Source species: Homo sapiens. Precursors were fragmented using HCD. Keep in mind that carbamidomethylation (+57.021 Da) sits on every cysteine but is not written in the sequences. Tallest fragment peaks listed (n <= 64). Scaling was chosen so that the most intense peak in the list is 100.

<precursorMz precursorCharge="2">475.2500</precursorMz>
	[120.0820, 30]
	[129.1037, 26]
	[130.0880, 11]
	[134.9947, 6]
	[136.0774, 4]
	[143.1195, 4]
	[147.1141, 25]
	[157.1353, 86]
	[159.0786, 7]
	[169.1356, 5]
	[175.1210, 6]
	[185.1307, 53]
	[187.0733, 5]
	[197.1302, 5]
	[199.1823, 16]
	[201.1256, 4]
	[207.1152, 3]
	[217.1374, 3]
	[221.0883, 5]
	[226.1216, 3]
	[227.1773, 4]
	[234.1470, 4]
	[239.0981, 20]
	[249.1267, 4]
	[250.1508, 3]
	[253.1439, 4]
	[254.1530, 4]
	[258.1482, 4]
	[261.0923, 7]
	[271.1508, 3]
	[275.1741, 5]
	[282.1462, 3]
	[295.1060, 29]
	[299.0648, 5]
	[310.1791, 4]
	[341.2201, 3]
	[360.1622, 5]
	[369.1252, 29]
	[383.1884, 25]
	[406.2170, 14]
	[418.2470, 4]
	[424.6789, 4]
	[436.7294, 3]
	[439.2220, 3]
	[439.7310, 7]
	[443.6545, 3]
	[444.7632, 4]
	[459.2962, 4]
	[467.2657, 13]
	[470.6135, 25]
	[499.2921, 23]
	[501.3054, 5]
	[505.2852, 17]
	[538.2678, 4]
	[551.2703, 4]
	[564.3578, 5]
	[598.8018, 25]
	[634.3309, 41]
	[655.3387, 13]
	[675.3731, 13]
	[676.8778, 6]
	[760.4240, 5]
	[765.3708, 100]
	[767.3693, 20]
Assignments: y1 +K (147.1141), y2 +Q (275.1741), y3 +M (406.2170), y4 +V (505.2852), y4++ (253.1439), y5 +E (634.3309), y6 +M (765.3708), y6++ (383.1884), y7++ +L (439.7310), b2 +AL (185.1307), y1-H2O (129.1037), y1-NH3 (130.0880), y2-NH3 (258.1482), a2 (157.1353), int. ME (261.0923), int. MEV (360.1622)
Hits:
1. ALMEVMQK - 0.99
PTMs: none
Formula: C40H72N10O12S2
Theoretical neutral mass: 948.4773 Da
Explained intensity: 51%
Cleavages seen: 7 of 7
Protein match: Actin nucleation-promoting factor WASL (WASL, O00401)
Position in protein: 470-477
Organism: Homo sapiens
Neutral mass: 948.485 Da